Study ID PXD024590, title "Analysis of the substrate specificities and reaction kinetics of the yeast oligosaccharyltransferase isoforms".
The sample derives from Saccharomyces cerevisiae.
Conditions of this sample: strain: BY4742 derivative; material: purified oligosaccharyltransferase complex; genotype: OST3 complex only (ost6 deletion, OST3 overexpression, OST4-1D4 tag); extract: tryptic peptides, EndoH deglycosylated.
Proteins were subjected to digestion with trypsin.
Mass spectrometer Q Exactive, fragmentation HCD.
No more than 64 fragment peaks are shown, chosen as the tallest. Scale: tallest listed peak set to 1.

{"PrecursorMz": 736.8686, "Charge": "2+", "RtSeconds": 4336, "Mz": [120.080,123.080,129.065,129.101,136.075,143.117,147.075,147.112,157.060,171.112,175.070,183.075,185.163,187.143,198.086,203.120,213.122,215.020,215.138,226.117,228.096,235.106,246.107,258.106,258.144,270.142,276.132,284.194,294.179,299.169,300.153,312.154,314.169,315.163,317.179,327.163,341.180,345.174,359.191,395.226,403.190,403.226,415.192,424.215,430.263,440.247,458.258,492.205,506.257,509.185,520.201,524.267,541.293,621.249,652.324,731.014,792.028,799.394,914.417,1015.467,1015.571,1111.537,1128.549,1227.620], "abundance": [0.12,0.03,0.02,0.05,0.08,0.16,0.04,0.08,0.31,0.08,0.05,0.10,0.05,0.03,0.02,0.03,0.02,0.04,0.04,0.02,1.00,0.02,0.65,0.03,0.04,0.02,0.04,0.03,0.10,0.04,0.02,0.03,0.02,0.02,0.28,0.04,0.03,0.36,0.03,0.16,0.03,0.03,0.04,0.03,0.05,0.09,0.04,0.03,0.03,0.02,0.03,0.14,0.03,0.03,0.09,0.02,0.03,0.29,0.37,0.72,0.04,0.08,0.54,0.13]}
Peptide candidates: {"SSAVLTDFQETFK": 0.99}
Modifications: none
Formula: C66H101N15O23
Theoretical neutral mass: 1471.7195 Da
Matched intensity: 86%
Protein: Dolichyl-diphosphooligosaccharide--protein glycosyltransferase subunit OST2 (OST2, P46964)
Taxon: Saccharomyces cerevisiae
Neutral mass: 1471.723 Da
Peptide ends: one end was not made by the enzyme
Fragment assignments: 120.080 imm F, 129.101 y1-H2O, 143.117 int. AV-CO, 147.075 a2, 147.112 y1, 157.060 b2-H2O, 171.112 int. AV, 175.070 b2, 187.143 int. LT-CO, 215.138 int. LT, 228.096 b3-H2O, 246.107 b3, 258.106 int. QE, 258.144 int. SAV, 276.132 int. FQ, 284.194 int. AVL, 294.179 y2, 317.179 a4, 327.163 b4-H2O, 345.174 b4, 395.226 y3, 430.263 a5, 440.247 b5-H2O, 458.258 b5, 492.205 int. TDFQ, 506.257 y4-H2O, 520.201 int. DFQE, 524.267 y4, 541.293 b6-H2O, 652.324 y5, 799.394 y6, 914.417 y7, 1015.467 y8, 1128.549 y9, 1227.620 y10